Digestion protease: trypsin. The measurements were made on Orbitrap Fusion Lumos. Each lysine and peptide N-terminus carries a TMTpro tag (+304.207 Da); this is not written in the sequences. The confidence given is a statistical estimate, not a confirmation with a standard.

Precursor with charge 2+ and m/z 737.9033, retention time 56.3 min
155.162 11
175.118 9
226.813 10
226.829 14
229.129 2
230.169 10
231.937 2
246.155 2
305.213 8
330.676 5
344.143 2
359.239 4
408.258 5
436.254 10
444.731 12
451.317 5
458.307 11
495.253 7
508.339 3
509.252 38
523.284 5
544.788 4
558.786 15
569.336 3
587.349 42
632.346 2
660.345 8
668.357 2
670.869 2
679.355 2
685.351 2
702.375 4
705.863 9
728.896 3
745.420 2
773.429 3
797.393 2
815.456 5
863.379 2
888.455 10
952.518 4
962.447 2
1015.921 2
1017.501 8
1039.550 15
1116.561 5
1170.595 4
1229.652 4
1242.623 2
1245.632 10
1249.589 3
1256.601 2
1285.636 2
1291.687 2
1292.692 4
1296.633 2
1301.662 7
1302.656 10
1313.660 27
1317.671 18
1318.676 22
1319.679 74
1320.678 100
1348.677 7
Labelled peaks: {"y1": 175.12, "y2-NH3": 229.13, "y2": 246.16, "intact tag": 305.21, "internal DEV": 344.14, "y3": 359.24, "a1": 408.26, "b1": 436.25, "b5(2+)": 444.73, "y4": 458.31, "b6(2+)": 509.25, "b2": 523.28, "b7(2+)": 558.79, "y5-H2O": 569.34, "y5": 587.35, "a3": 632.35, "b3": 660.35, "y6-NH3": 685.35, "y6": 702.38, "precursor-H2O(2+)": 728.90, "b4": 773.43, "y7": 815.46, "b5": 888.46, "y8": 952.52, "b6": 1017.50, "y9": 1039.55, "b7": 1116.56, "b8": 1229.65}
Call: MSHLDEVIAR
Assignment confidence: high
Other possibilities: none
Mods: only the fixed ones | Formula: C57[13C]7H108N16[15N]2O19S | Explained intensity: 38% | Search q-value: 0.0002 | Observed mass: 1473.792 Da | Residues the ladder does not order: none